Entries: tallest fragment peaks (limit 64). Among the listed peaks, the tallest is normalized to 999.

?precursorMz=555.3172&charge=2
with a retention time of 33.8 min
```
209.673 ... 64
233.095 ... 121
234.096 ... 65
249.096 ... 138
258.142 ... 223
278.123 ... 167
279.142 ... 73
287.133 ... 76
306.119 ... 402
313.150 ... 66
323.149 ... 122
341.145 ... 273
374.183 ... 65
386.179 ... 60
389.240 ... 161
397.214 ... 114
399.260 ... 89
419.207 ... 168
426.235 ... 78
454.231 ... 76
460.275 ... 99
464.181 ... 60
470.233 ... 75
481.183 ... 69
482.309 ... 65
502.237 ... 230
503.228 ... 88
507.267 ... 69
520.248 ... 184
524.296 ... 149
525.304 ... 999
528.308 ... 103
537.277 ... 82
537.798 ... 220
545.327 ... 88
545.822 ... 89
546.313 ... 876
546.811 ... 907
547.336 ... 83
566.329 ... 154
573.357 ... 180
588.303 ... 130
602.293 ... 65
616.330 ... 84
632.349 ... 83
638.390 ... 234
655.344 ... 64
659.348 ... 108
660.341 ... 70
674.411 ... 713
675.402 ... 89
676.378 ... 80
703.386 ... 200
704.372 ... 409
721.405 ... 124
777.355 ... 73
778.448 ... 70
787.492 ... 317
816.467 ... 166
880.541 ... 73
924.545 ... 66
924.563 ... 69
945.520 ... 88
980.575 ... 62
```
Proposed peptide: QH(cam)ITLALEK (0.45); or (cam)-QHITLALEK (0.35)
Measured neutral mass: 1108.620 Da
Assigned peaks (top candidate):
389.24 → y3
460.28 → y4
573.36 → y5
674.41 → y6
787.49 → y7
323.15 → b2
537.28 → b4
721.41 → b6
258.14 → y2-H2O
306.12 → b2-NH3
419.21 → b3-NH3
520.25 → b4-NH3
632.35 → b5-H2O
703.39 → b6-H2O
704.37 → b6-NH3
816.47 → b7-H2O
945.52 → b8-H2O
546.31 → precursor-H2O^2+
546.81 → precursor-NH3^2+
399.26 → int(ITLA)

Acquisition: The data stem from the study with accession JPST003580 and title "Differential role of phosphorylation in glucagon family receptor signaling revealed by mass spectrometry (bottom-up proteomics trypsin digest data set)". Sample: Homo sapiens. Recorded for this sample: strain: FreeStyle 293-F; material: cells; treatment: biotinylated GCGR agonist; dose: 1 µM; time: 10 min. Enzyme used for proteolysis: trypsin.